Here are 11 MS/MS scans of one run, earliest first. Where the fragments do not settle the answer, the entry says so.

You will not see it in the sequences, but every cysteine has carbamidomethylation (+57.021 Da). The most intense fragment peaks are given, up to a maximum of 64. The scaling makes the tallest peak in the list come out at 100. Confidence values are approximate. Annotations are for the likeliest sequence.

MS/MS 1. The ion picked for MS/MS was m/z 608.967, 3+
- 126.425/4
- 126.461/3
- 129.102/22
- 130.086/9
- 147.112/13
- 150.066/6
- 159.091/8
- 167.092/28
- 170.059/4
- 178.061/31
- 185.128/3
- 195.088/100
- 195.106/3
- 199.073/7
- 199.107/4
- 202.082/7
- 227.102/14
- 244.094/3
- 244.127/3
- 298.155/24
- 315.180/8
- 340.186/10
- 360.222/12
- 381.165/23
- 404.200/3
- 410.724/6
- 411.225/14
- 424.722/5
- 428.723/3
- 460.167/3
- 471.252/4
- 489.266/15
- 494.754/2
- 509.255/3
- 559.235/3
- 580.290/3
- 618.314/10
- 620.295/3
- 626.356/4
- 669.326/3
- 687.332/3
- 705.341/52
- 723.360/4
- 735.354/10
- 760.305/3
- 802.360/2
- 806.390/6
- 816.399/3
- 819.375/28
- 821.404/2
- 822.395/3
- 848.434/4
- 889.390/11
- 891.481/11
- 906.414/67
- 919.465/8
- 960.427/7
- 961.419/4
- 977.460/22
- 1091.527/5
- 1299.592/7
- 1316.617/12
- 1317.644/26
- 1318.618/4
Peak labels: no ion series assigned
Matches: no confident match

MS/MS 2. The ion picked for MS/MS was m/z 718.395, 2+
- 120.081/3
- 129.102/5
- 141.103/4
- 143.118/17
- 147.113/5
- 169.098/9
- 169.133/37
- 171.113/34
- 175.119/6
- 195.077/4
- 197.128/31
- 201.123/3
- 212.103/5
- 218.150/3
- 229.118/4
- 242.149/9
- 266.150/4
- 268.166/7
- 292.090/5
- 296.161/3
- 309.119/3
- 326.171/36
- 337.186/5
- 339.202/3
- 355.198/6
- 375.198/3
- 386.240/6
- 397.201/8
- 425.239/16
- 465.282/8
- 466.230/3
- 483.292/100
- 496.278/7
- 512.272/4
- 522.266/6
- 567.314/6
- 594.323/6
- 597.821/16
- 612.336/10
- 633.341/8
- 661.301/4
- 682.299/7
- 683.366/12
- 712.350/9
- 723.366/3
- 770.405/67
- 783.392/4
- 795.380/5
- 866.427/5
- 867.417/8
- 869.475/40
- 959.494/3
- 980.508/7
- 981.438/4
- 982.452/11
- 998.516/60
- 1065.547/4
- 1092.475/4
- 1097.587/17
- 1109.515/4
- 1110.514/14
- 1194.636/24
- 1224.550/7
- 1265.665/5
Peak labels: no ion series assigned
Matches: no reliable match

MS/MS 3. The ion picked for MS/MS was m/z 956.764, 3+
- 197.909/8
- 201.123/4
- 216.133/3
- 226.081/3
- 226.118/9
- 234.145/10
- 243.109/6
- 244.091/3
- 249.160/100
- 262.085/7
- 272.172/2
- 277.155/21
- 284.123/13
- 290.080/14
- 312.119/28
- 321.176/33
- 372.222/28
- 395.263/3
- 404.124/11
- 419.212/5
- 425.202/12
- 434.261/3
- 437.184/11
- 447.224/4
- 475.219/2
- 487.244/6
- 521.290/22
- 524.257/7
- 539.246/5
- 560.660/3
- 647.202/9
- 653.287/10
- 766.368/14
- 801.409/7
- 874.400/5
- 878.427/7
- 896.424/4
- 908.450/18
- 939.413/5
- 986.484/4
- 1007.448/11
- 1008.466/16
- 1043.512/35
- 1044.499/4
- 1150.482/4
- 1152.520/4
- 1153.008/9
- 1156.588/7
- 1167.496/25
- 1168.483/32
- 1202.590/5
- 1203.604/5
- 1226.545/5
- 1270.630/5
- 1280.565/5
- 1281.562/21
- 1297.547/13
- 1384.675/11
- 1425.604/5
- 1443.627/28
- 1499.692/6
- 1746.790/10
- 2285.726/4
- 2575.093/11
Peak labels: no ion series assigned
Matches: no reliable match

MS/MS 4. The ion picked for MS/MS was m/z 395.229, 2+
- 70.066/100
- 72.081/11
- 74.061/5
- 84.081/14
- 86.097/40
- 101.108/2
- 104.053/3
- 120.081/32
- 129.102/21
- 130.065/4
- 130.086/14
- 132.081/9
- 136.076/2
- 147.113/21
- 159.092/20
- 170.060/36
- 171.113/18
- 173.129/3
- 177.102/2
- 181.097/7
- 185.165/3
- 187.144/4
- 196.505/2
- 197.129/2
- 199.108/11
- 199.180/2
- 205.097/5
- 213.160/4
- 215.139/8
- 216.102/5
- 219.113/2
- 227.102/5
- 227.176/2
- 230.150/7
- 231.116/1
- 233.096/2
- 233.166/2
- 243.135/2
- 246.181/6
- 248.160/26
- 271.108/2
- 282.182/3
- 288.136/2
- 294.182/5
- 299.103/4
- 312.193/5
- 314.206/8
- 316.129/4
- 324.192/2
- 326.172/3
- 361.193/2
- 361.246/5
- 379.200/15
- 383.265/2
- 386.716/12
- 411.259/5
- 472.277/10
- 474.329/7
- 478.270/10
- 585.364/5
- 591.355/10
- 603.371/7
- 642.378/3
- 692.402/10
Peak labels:
147.113 y1
246.181 y2
472.277 y4
585.364 y5
642.378 y6
205.097 b2
129.102 y1-H2O
130.086 y1-NH3
177.102 a2
386.716 prec-NH3 2+
171.113 int(GL)
199.108 int(PE-CO)
227.102 int(PE)
326.172 int(PEV)
70.066 immonium P
72.081 immonium V
84.081 immonium K-NH3
86.097 immonium L/I
101.108 immonium K
120.081 immonium F
Matches:
- FGLPEVK, likely, 75%

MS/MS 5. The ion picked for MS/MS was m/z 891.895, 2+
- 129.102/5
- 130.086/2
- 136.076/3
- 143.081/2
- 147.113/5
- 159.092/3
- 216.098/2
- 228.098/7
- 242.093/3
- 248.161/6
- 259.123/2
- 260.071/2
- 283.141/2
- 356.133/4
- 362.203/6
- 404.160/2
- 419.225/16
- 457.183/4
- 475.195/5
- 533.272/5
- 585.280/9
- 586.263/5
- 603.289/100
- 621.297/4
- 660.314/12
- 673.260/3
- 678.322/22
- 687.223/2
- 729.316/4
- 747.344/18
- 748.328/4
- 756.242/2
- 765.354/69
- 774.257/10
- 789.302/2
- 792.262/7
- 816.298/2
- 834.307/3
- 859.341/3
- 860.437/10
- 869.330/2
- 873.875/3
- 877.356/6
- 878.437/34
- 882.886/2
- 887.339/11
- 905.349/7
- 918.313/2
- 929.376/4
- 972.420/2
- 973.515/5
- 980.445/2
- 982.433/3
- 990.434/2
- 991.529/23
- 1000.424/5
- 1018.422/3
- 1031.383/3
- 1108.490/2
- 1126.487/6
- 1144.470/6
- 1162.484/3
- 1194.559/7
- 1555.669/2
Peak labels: no ion series assigned
Matches: no confident match

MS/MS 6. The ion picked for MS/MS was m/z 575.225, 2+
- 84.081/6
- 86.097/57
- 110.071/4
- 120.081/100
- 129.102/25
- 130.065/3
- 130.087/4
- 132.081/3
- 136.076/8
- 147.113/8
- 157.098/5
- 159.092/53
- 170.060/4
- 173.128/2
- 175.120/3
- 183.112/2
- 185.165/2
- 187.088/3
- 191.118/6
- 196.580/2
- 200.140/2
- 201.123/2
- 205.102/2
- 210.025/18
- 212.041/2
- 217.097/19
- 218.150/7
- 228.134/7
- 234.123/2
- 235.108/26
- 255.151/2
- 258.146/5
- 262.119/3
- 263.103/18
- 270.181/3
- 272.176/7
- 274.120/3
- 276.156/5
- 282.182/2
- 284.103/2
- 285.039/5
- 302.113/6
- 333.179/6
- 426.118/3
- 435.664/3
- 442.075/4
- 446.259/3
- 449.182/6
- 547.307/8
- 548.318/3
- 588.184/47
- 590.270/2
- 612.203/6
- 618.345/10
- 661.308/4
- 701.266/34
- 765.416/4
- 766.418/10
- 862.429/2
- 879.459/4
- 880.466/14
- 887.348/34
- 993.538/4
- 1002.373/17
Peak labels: no ion series assigned
Matches: not identified
Seems to contain ions of: GVINFATIDAK [z=2] - y1 147.113, b2 157.098, y2 218.150, b3 270.181, y3 333.179, y4 446.259, y5 547.307, y6 618.345, y7 765.416, y8 879.459

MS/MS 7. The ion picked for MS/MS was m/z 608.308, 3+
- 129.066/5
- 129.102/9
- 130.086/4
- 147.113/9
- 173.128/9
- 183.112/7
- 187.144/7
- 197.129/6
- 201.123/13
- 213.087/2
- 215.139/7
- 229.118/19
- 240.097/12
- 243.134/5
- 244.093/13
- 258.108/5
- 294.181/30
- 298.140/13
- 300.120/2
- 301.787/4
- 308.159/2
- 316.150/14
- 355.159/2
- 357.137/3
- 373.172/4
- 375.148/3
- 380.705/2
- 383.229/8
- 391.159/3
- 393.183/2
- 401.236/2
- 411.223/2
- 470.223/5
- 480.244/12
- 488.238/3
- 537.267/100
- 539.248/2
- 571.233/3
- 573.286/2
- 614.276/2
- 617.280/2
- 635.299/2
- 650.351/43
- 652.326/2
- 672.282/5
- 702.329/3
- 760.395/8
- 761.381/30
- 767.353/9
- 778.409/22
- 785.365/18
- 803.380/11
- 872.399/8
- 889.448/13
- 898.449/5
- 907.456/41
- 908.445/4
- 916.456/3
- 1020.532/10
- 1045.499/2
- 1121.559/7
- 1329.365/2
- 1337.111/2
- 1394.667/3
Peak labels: no ion series assigned
Matches: no peptide assigned
Seems to contain ions of: INSIGSETLEQIGGEFK [z=3] - y1 147.113, y2 294.181, y4 480.244, y5 537.267, y6 650.351, y7 778.409, y8 907.456, y9 1020.532

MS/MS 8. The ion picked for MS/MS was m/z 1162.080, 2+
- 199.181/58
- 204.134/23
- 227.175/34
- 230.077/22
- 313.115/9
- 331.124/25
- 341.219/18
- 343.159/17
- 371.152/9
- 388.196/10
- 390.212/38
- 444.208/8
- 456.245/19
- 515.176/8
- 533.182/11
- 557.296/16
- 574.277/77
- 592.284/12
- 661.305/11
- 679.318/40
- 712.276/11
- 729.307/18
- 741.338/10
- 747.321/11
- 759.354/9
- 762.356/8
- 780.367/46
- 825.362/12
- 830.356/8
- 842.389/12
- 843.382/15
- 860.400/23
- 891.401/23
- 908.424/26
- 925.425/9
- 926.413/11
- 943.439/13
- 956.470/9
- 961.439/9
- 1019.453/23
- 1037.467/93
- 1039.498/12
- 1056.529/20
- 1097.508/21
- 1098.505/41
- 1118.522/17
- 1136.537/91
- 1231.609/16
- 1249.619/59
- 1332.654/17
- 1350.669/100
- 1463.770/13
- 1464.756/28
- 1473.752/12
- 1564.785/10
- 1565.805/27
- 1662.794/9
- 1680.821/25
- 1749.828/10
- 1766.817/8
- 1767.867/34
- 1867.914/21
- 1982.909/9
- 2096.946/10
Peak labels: no ion series assigned
Matches: no peptide assigned

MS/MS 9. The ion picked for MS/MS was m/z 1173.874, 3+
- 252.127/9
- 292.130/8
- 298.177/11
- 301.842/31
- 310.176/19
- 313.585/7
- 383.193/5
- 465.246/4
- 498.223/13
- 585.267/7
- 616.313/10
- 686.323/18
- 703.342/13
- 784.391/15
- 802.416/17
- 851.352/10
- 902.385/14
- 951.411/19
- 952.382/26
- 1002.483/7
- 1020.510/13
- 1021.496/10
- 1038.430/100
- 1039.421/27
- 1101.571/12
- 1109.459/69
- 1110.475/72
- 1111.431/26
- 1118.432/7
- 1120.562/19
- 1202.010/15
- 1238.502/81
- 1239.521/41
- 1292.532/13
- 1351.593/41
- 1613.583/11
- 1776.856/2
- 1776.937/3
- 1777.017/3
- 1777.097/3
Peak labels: no ion series assigned
Matches: no peptide assigned

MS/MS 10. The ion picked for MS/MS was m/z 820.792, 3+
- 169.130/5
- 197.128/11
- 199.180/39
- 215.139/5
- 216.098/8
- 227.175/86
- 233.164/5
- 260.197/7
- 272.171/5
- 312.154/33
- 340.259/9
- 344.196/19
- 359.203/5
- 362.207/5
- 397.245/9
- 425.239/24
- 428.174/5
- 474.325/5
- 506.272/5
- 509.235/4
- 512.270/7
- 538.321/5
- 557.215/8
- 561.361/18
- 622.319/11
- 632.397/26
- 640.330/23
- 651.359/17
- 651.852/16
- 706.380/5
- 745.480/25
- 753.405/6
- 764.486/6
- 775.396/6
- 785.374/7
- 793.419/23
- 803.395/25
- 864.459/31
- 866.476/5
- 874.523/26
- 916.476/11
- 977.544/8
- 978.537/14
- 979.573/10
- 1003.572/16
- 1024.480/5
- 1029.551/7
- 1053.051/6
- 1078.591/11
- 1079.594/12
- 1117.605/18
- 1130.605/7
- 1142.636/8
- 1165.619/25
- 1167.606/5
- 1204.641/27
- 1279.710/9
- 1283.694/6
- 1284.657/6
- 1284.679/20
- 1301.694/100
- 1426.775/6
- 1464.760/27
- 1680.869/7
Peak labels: no ion series assigned
Matches: no peptide assigned

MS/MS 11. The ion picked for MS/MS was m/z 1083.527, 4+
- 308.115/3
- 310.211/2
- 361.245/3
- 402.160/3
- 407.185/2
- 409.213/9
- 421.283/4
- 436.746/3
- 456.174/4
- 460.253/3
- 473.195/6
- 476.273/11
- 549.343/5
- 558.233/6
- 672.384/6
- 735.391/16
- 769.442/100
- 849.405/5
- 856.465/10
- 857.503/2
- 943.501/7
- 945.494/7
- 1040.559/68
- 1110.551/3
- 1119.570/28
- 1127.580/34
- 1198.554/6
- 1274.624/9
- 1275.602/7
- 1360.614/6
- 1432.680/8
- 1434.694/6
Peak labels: no ion series assigned
Matches: none found

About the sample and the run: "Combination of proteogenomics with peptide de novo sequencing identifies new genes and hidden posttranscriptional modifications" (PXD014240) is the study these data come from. Sample source (organism): Sordaria macrospora. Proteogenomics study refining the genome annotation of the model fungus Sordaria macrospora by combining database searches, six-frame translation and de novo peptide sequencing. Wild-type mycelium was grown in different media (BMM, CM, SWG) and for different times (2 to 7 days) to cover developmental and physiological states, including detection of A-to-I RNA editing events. Experimental condition: strain: R19027 (wild type); genotype: wild type; genome: PRJNA391581; material: mycelium; time: 7 days; medium: BMM liquid medium; method: trypsin digestion, pH 8. The peptides come from proteins digested with trypsin.